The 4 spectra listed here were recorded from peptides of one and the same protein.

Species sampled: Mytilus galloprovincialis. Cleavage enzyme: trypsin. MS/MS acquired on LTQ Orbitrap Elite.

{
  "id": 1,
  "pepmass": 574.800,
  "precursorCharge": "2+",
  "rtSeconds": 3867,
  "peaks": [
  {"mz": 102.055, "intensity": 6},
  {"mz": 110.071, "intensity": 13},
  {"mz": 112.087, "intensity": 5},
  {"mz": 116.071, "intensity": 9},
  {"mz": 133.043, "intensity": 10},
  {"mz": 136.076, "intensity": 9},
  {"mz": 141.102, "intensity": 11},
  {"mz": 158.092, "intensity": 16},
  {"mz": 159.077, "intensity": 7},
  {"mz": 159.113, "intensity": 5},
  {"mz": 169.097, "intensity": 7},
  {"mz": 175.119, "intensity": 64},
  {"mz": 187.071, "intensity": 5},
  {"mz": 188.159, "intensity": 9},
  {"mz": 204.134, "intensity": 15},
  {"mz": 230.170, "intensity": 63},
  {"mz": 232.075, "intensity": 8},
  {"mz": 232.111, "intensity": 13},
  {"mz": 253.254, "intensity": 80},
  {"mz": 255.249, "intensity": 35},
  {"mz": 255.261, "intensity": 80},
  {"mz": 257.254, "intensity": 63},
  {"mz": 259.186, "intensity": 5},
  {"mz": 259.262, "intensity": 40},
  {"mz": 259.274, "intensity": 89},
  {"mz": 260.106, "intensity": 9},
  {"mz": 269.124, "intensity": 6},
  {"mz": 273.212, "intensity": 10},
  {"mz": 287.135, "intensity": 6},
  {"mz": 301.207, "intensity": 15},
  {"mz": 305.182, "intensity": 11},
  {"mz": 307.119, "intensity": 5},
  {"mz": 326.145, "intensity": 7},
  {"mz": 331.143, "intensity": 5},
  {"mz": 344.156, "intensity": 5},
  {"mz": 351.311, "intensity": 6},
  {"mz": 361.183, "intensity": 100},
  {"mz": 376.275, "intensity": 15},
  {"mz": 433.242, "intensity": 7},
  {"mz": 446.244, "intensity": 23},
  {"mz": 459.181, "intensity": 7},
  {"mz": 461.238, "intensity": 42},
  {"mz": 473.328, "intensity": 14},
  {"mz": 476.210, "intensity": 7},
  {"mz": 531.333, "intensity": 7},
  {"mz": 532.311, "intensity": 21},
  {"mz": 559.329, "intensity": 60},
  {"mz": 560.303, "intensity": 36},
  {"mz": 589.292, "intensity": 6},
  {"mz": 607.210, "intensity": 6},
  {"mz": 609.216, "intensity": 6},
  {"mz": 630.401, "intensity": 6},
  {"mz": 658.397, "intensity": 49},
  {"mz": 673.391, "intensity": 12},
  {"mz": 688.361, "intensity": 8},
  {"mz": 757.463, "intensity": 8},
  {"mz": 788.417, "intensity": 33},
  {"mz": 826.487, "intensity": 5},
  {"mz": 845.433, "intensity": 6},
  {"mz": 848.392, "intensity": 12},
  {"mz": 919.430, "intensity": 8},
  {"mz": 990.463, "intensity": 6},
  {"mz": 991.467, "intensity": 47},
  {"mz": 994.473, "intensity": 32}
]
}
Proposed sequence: (+229.16)-AC(+57.02)VLDGER, secure, 99%
Assignments:
ion	m/z
y1	175.12
y3	361.18
y4	476.21
y5	589.29
y6	688.36
y7	848.39
b1	301.21
b2	461.24
b3	560.30
b4	673.39
b5	788.42
b6	845.43
y1-NH3	158.09
y2-NH3	287.14
y3-NH3	344.16
y4-NH3	459.18
a1	273.21
a2	433.24
a3	532.31
E immonium	102.06
R-NH3 immonium	112.09
C(cam) immonium	133.04
tag ion	230.17

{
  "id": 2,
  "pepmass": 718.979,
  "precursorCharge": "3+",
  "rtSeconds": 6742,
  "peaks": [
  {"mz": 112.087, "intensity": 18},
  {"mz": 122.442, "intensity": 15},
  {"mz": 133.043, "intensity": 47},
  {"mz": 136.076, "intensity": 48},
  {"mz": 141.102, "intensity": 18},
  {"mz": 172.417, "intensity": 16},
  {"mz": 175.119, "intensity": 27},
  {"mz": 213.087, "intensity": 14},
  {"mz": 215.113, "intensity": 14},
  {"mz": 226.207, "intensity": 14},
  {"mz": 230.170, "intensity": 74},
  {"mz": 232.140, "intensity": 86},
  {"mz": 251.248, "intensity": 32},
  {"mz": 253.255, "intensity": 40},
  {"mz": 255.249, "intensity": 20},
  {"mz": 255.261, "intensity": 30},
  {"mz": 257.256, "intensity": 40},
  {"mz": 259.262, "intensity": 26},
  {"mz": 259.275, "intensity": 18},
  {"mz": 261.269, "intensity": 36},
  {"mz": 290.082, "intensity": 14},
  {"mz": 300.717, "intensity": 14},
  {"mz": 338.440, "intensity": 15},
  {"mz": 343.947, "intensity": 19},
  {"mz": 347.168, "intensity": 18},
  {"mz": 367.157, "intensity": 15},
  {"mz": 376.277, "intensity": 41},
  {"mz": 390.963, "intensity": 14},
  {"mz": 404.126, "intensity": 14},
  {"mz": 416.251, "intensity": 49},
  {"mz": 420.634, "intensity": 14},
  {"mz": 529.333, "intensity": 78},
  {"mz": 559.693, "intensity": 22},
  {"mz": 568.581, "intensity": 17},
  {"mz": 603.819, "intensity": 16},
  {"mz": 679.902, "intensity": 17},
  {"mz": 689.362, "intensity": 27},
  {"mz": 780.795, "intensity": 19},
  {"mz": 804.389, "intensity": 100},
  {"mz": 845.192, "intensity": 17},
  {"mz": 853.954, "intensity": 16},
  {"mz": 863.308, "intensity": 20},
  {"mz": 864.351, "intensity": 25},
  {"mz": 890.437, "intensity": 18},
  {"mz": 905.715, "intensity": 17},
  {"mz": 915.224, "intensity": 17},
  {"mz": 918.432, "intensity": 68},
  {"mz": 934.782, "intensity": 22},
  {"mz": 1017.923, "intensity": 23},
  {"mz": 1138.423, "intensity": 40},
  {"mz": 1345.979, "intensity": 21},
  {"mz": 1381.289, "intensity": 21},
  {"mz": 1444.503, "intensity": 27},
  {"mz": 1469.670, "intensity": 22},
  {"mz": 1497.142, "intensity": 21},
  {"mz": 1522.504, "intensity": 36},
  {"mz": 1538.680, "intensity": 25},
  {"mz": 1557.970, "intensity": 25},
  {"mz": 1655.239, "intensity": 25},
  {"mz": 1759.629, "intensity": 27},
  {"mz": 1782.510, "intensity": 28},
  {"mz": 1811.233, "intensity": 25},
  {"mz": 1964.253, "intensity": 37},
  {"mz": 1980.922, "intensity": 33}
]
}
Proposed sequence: (+229.16)-WIC(+57.02)DNVC(+57.02)NEC(+57.02)EVDGR, secure, 99%
Assignments:
ion	m/z
y1	175.12
y2	232.14
y3	347.17
y7	864.35
y9	1138.42
b1	416.25
b2	529.33
b3	689.36
b4	804.39
b5	918.43
y2-NH3	215.11
a5	890.44
internal-C(+57.02)NE	404.13
R-NH3 immonium	112.09
C(cam) immonium	133.04
tag ion	230.17

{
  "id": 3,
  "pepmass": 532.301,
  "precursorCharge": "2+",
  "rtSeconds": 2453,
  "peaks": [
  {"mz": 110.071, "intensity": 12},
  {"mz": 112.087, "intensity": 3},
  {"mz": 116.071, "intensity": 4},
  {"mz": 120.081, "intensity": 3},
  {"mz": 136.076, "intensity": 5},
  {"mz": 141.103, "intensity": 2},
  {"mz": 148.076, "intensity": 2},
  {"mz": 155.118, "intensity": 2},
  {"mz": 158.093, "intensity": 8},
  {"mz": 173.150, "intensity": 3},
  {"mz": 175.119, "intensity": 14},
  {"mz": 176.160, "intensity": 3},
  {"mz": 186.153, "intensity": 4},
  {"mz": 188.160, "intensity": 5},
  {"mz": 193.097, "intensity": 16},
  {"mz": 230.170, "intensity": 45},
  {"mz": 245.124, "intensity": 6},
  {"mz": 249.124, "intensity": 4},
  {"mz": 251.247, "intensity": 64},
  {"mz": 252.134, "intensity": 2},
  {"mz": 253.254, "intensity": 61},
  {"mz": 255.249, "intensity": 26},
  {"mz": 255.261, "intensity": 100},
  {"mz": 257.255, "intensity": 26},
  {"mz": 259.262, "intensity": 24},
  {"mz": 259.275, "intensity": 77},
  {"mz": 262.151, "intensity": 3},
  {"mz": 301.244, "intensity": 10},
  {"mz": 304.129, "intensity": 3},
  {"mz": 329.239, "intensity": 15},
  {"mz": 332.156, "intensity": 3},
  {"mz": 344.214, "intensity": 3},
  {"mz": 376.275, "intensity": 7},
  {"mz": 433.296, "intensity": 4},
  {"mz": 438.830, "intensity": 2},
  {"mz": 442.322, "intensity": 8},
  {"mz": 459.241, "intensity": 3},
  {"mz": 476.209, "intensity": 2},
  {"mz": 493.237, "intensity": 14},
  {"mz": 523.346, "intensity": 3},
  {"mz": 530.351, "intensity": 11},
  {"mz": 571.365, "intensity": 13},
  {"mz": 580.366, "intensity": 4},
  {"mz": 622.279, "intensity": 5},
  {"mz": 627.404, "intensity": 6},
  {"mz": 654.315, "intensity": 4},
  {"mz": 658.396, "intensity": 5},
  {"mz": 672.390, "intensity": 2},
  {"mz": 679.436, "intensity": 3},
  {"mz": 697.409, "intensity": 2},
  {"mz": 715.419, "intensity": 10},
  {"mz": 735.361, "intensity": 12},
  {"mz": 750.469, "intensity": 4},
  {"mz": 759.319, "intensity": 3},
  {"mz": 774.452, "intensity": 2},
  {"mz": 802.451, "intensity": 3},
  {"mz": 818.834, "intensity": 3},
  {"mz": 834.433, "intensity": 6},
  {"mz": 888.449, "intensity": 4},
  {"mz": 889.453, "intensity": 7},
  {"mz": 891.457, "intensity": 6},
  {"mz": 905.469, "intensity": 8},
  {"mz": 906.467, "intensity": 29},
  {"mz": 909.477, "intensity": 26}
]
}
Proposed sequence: (+229.16)-VIESGSSR, secure, 99%
Assignments:
ion	m/z
y1	175.12
y2	262.15
y5	493.24
y6	622.28
y7	735.36
b1	329.24
b2	442.32
b3	571.37
b4	658.40
b5	715.42
b6	802.45
y1-NH3	158.09
y2-NH3	245.12
y3-NH3	332.16
y5-NH3	476.21
b5-H2O	697.41
a1	301.24
a6	774.45
R-NH3 immonium	112.09
tag ion	230.17

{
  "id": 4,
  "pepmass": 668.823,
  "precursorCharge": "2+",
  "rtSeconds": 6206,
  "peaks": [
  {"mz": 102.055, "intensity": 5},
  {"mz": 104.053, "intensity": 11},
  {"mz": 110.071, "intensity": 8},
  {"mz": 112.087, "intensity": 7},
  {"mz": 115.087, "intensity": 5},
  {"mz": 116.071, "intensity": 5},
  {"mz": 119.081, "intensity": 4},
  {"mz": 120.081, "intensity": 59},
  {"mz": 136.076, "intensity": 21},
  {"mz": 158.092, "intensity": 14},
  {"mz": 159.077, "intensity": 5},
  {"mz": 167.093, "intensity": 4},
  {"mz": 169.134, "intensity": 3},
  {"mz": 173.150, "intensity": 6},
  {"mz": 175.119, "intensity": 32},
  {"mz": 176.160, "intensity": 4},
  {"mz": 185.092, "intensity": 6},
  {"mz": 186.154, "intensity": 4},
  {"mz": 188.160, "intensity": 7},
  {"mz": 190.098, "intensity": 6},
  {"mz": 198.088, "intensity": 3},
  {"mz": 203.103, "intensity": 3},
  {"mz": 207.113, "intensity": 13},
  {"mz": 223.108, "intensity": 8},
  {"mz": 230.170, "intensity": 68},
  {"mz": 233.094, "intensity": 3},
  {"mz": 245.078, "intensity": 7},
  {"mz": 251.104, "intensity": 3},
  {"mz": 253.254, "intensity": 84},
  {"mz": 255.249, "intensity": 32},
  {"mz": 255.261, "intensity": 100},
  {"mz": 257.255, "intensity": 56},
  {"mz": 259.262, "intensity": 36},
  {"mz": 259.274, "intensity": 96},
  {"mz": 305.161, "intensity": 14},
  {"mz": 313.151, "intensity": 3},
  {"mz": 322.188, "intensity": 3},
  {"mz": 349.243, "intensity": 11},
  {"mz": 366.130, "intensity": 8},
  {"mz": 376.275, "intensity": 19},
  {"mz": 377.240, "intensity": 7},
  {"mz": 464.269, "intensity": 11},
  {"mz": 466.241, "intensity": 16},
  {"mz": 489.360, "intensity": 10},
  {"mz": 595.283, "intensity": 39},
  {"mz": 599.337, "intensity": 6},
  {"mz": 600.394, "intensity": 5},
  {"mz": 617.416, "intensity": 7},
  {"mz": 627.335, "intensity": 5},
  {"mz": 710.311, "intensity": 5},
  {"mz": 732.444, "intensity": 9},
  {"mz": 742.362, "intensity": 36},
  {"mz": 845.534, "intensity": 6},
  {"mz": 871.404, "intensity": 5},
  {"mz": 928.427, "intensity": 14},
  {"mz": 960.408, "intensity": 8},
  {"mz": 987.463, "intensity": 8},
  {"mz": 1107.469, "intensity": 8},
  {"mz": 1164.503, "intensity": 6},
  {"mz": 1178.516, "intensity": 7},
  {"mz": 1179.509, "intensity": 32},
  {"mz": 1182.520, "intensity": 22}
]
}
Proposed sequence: (+229.16)-FSYDEGSFR, secure, 99%
Assignments:
ion	m/z
y1	175.12
y2	322.19
y4	466.24
y5	595.28
y6	710.31
y8	960.41
b1	377.24
b2	464.27
b3	627.34
b4	742.36
b5	871.40
b6	928.43
y1-NH3	158.09
y2-NH3	305.16
a1	349.24
a3	599.34
internal-SYD	366.13
E immonium	102.06
R-NH3 immonium	112.09
F immonium	120.08
Y immonium	136.08
tag ion	230.17

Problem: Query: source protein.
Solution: Uncharacterized protein (MGAL_10B054671, A0A8B6E647).